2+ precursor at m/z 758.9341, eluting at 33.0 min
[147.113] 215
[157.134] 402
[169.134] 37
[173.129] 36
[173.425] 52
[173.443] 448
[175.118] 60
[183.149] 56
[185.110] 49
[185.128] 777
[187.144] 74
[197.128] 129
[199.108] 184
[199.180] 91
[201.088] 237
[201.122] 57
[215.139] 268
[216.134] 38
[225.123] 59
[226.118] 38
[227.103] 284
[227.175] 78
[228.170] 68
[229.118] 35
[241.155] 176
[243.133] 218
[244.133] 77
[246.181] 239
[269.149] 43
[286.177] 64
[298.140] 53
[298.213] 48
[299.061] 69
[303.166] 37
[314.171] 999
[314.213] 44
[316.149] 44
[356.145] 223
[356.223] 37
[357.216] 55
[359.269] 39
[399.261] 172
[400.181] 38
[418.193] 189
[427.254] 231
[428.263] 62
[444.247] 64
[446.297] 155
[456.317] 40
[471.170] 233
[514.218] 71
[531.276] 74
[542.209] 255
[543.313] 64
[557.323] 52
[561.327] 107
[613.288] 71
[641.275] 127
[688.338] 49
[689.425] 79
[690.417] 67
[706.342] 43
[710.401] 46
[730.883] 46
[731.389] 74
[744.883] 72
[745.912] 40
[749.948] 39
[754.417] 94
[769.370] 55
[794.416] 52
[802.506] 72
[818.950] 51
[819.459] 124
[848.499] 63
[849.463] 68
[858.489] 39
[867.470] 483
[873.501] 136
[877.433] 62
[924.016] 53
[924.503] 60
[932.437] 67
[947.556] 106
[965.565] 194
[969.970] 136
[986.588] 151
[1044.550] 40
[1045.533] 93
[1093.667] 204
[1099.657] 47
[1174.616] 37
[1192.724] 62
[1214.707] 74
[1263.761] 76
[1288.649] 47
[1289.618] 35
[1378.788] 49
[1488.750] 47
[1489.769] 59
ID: SSKDILDLANTLVK
Assignment confidence: good, 90%
Formula: C66H117N17O23; Theoretical neutral mass: 1515.8508 Da; Precursor mass error: +1.9 ppm; Matched intensity: 11%; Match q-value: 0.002; Source protein: DNA 3'-5' helicase (CD630_10380, Q18AN6); Residues: 313-326; Neutral mass: 1515.854 Da
What each peak is: 147.113 y1, 246.181 y2, 359.269 y3, 873.501 y8, 986.588 y9, 1214.707 y11, 303.166 b3, 418.193 b4, 531.276 b5, 228.170 y2-H2O, 557.323 y5-NH3, 400.181 b4-H2O
Probably mixed in: LAEIIPEEDAVKYLKDSIVK/3 at m/z 758.43, with 185.128 b2, 314.171 b3, 427.254 b4, 446.297 y4, 561.327 y5, 802.506 y7, 965.565 y8, 1093.667 y9, 1192.724 y10, 1263.761 y11, 1378.788 y12

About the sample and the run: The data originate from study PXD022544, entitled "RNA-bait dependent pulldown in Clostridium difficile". The sample comes from Clostridioides difficile 630. The protein sample was treated with trypsin for digestion. Which instrument and fragmentation? Orbitrap Fusion and HCD.